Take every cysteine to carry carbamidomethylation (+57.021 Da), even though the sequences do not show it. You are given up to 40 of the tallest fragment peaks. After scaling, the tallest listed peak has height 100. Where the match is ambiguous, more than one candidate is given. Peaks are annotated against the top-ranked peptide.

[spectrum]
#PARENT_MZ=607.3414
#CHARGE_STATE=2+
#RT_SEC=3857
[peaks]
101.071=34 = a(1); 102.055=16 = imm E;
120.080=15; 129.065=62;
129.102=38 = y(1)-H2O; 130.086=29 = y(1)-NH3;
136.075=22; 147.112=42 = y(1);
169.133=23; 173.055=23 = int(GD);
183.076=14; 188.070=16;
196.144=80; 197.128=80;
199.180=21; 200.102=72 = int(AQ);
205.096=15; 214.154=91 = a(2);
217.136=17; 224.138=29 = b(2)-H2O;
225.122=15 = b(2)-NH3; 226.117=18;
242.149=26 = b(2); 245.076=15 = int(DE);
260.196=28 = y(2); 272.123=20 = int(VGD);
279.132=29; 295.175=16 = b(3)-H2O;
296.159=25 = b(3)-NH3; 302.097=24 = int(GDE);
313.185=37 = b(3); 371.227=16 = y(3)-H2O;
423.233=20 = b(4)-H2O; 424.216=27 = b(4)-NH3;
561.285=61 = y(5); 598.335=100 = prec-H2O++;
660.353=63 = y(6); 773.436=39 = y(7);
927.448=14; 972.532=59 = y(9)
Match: QIAQIVGDELK (prob. 99%)
Modified residues: none | Precursor error: -2.6 ppm | Matched intensity: 69% | Backbone bonds with an ion: 7 of 10 | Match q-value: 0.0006 | Precursor neutral mass: 1212.668 Da

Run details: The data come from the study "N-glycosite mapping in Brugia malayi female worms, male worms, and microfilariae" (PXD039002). Organism(s): Brugia malayi. Recorded for this sample: material: microfilariae; time: microfilariae; treatment: PNGase F deglycosylation in 18O water; extract: total tryptic peptides (no enrichment). Proteins were cut into peptides with trypsin. Instrument = Q Exactive; fragmentation = HCD.